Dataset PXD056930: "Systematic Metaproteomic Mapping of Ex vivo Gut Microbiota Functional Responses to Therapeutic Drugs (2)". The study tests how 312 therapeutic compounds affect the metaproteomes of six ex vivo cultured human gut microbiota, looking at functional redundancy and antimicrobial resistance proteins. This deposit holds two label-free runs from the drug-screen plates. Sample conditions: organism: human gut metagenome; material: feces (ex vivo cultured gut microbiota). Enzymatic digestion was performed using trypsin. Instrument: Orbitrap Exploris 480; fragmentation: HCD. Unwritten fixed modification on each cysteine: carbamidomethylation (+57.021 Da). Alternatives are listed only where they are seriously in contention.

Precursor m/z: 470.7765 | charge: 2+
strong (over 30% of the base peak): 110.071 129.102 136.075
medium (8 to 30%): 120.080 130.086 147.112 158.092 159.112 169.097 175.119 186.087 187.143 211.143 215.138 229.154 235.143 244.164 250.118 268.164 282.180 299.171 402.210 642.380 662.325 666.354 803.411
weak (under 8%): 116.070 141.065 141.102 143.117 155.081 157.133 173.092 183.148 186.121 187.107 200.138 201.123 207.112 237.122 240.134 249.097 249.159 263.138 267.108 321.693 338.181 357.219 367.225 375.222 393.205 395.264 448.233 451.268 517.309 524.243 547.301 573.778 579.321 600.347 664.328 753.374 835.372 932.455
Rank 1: NALPAVVEK (doubtful, 30%); or none of these (leaning, 70%)
Fragment matches: 129.102: y1-H2O; 130.086: y1-NH3; 147.112: y1; 158.092: a2; 186.087: b2; 299.171: b3; 321.693: y6++; 375.222: y3; 642.380: y6